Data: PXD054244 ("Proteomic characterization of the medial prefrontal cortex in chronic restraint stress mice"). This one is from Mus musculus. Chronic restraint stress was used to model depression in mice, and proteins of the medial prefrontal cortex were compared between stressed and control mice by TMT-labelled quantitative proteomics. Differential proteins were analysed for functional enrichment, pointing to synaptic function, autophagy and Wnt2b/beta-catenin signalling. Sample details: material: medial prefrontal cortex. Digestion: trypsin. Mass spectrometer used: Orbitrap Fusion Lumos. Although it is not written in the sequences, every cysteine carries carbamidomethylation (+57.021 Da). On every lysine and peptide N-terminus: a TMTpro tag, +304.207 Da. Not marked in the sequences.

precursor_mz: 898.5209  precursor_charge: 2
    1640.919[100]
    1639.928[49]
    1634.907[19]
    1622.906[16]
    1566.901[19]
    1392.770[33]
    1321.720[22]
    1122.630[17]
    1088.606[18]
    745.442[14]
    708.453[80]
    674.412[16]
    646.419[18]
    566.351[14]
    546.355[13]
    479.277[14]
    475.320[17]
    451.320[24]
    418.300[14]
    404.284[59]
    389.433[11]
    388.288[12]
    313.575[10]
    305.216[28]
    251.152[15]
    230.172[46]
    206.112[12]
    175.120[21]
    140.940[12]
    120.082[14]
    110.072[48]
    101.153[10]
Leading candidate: VAAQAVEDVLHIAR
Match confidence: confident
Calculated monoisotopic mass: 1795.0277 Da | Error: -0.2 ppm | Share of listed intensity explained: 53% | Backbone bonds with an ion: 7 of 13 | From protein: NAD kinase 2, mitochondrial (Nadk2, Q8C5H8) | Taxon: Mus musculus | Neutral mass: 1795.027 Da | Residues the ladder does not order: V6-D8, V9-A13
Fragment ions: H immonium = 110.072 | y1 = 175.120 | int. LH = 251.152 | intact tag = 305.216 | b1 = 404.284 | b2 = 475.320 | y4-NH3 = 479.277 | b3 = 546.355 | a4 = 646.419 | b4 = 674.412 | y6 = 708.453 | b5 = 745.442 | b8 = 1088.606 | y10 = 1122.630 | y12 = 1321.720 | y13 = 1392.770